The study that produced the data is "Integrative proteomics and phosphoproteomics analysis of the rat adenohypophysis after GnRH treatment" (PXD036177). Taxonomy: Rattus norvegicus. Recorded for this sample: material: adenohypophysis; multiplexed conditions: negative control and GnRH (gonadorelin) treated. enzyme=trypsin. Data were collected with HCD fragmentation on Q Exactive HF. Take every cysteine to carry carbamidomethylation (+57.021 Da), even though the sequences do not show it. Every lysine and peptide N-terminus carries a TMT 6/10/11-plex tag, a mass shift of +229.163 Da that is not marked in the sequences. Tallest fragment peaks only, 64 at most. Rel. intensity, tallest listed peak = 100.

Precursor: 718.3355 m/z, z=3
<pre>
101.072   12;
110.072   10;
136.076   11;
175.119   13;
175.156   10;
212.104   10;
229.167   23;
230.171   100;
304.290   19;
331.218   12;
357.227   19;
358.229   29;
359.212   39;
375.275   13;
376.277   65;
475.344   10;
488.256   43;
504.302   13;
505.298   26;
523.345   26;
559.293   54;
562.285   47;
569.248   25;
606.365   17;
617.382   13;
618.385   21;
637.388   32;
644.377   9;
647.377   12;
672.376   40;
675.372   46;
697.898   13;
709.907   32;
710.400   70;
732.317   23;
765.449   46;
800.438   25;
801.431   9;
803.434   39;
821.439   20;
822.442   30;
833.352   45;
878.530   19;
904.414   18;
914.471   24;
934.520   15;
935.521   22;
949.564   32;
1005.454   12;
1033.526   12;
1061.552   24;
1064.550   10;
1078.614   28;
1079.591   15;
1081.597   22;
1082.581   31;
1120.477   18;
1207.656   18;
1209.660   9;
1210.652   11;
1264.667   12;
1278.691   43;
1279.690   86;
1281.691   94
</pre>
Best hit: MNSLQTEDTATYYCAR (99%)
Modified residues: only the fixed ones
Calculated mass: 2151.9768 Da
Error: +3.7 ppm
Intensity explained: 25%
Backbone bonds with an ion: 10 of 15
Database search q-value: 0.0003
Residues whose order the peaks leave open: M1-S3, T6-E7, Y13-A15
Matched peaks: 175.12 -> y1; 569.25 -> y4; 732.32 -> y5; 833.35 -> y6; 904.41 -> y7; 1005.45 -> y8; 1120.48 -> y9; 562.29 -> b3; 675.37 -> b4; 803.43 -> b5; 1033.53 -> b7; 647.38 -> a4; 101.07 -> Imm-Q; 136.08 -> Imm-Y; 230.17 -> cleaved tag
Further peaks fit a co-eluting peptide: EEAIQNFK (2+), giving 376.28 -> y1; 488.26 -> b2; 523.35 -> y2; 559.29 -> b3; 637.39 -> y3; 672.38 -> b4; 765.45 -> y4; 800.44 -> b5; 878.53 -> y5; 949.56 -> y6; 1061.55 -> b7; 1078.61 -> y7